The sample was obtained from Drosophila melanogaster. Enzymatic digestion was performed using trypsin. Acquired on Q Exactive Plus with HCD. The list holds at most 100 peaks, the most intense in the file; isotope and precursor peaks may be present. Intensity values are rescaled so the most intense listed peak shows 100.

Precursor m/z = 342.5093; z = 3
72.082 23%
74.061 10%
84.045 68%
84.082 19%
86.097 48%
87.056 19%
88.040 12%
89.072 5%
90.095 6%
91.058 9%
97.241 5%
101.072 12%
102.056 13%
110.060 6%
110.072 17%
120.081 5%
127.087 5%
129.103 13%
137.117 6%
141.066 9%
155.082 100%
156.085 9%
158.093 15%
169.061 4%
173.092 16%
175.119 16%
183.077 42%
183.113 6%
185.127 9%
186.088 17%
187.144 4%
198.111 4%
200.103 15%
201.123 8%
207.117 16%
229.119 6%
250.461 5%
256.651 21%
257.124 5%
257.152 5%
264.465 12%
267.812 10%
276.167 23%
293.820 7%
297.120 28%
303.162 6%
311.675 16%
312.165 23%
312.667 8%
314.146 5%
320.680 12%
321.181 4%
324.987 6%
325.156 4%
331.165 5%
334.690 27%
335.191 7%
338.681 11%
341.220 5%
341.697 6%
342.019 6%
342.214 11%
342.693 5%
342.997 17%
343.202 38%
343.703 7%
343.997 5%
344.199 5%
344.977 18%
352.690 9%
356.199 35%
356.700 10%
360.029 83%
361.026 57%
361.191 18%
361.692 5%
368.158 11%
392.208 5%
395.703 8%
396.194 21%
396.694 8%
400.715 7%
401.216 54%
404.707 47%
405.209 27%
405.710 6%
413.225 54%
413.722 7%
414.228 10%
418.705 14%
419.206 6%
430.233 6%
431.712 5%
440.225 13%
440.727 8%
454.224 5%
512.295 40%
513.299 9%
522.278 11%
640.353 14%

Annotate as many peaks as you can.
175.119 is y1+, 276.167 is y2+, 413.225 is y3+, 207.117 is y3++, 512.295 is y4+, 256.651 is y4++, 640.353 is y5+, 320.680 is y5++, 356.199 is y6++, 158.093 is y1-NH3+, 198.111 is y3-H2O++, 311.675 is y5-H2O++, 312.165 is y5-NH3++, 404.707 is y7-NH3++, 440.225 is y8-NH3++, 183.077 is b2-H2O+, 297.120 is b3-H2O+, 368.158 is b4-H2O+, 102.056 is a1+, 173.092 is a2+, 257.124 is internal-ANA, 314.146 is internal-NAQ, 72.082 is immonium V, 74.061 is immonium T, 84.045 is immonium E-H2O, 87.056 is immonium N, 101.072 is immonium Q, 110.072 is immonium H, 257.152 is y4++ isotope, 312.667 is y5-NH3++ isotope, 321.181 is y5++ isotope, 356.700 is y6++ isotope, 405.209 is y7-NH3++ isotope, 405.710 is y7-NH3++ 2nd isotope, 414.228 is y3+ isotope, 440.727 is y8-NH3++ isotope, 513.299 is y4+ isotope

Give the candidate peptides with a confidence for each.
EANAQVHTR
P(correct): 99%
Close rivals: nothing close

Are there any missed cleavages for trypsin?
No, none.

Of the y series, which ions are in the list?
y1, y2, y3, y4, y5 and y6.

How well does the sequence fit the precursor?
Computed m/z 342.5089, giving +1.0 ppm error.

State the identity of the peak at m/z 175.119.
The ion observed at m/z 175.119 is y1+. It represents the last residue (R), charge 1+.